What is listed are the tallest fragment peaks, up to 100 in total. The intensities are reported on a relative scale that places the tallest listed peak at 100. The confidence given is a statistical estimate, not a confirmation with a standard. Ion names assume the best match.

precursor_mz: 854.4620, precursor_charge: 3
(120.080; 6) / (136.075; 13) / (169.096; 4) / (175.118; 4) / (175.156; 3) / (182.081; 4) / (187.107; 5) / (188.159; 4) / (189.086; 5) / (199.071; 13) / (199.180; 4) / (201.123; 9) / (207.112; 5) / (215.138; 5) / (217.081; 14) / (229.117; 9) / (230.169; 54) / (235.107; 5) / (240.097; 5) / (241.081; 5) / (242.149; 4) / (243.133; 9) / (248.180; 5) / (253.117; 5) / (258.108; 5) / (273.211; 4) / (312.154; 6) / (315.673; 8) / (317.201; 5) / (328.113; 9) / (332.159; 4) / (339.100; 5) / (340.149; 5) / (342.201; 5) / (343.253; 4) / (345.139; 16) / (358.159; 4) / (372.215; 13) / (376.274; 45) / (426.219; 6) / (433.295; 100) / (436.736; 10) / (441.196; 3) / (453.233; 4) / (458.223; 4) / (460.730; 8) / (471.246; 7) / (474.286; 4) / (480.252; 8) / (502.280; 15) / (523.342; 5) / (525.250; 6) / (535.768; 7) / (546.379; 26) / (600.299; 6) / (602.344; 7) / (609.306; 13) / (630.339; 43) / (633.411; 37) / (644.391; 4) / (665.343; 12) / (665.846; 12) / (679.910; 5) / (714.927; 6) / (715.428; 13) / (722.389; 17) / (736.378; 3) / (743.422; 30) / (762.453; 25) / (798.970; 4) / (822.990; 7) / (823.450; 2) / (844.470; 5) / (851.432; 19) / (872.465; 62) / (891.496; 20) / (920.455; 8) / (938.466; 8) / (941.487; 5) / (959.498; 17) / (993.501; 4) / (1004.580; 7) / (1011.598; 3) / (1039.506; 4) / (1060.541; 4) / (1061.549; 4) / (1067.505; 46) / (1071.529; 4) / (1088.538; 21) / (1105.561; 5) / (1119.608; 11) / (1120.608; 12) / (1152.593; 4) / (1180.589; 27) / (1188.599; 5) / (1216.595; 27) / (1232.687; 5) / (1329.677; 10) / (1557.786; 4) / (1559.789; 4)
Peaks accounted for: y1 at 376.27 | y2 at 433.30 | y3 at 546.38 | y4 at 633.41 | y5 at 762.45 | y6 at 891.50 | y7 at 1004.58 | y8 at 1119.61 | y9 at 1232.69 | b1 at 317.20 | b3 at 502.28 | b4 at 630.34 | b5 at 743.42 | b6 at 872.47 | b7 at 959.50 | b8 at 1088.54 | b9 at 1216.60 | b10 at 1329.68 | b12 at 1557.79 | b7-H2O at 941.49 | a3 at 474.29 | a4 at 602.34 | a5 at 715.43 | a6 at 844.47 | a8 at 1060.54 | a9 at 1188.60 | internal-ES-CO at 189.09 | internal-ES-H2O at 199.07 | internal-SI at 201.12 | internal-LE-CO at 215.14 | internal-ES at 217.08 | internal-ID at 229.12 | internal-EQ-H2O at 240.10 | internal-QL at 242.15 | internal-LE at 243.13 | internal-EQ at 258.11 | internal-DLE-H2O at 340.15 | internal-LID at 342.20 | internal-SEQ at 345.14 | internal-DLE at 358.16 | internal-QLES at 458.22 | internal-IDLE at 471.25 | whole tag at 230.17 | a8 iso1 at 1061.55 | y8 iso1 at 1120.61
Top hit: [+229.1629]-SGQQLESEQLIDLEESIGK[+229.1629], 99%
Modifications: a TMT 6/10/11-plex tag on the N-terminus and a TMT 6/10/11-plex tag on K19 | Error: +0.2 ppm | Matched intensity: 64% | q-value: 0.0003 | Source protein: Golgin-245 (Golgin245, Q9W1R3) | Measured neutral mass: 2560.364 Da | Order taken from the database: G2-Q3

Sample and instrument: Source species: Drosophila melanogaster. Experimental condition: run type: fraction series; strain: w1118; material: thorax (skeletal muscle), male; mixed conditions: age 1 week and 8 weeks; fraction: 4. The proteins had been digested by trypsin. Fragment spectra were generated by HCD and measured on Orbitrap Fusion.